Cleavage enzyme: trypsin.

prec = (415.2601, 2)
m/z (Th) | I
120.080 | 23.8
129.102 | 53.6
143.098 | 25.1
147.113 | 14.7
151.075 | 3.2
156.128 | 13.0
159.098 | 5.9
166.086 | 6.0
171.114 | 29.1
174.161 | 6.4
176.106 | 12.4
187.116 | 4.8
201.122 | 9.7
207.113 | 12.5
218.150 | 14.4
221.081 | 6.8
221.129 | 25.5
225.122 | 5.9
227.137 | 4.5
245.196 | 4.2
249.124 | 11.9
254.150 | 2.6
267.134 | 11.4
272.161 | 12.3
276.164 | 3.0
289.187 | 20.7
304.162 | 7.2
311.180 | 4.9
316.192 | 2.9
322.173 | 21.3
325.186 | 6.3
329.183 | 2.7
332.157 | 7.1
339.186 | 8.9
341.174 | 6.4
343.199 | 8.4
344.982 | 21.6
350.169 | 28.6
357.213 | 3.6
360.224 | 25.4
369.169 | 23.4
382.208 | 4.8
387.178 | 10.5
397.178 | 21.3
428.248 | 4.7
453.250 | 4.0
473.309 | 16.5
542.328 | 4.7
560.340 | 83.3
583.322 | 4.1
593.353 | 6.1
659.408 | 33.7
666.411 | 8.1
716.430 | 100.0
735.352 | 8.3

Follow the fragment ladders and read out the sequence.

The precursor ion at m/z 415.2601 carries charge 2+, so its neutral mass is 828.506 Da.

y ions: C-terminus first, starting mass water plus a proton (19.018):
y1 147.113: +128.095 = K
y2 218.150: +71.037 = A
y3 289.187: +71.037 = A
y4 360.224: +71.037 = A
y5 473.309: +113.085 = L/I
y6 560.340: +87.031 = S
y7 659.408: +99.068 = V
y8 716.430: +57.022 = G
From the final y ion to the whole peptide (MH+): 113.08 = L/I

Series: b; read from: N-terminus; start: a proton (1.007):
b2 171.114: +170.107 = maybe A + V, or G + L/I; order not shown
b(n) 357.213: +186.099 = maybe W, or S + V; order not shown

The match is LGVSLAAAK (calculated mass 828.507 Da). The masses do not tell L from I, so that choice is not read from the ladders.

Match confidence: 0.99
Peak identities:
ion	m/z
y1-H2O	129.102
y1	147.113
b2	171.114
y2-NH3	201.122
y2	218.150
y3-NH3	272.161
y3	289.187
y4-NH3	343.199
b4	357.213
y4	360.224
y5	473.309
y6-H2O	542.328
y6	560.340
y7	659.408
y8	716.430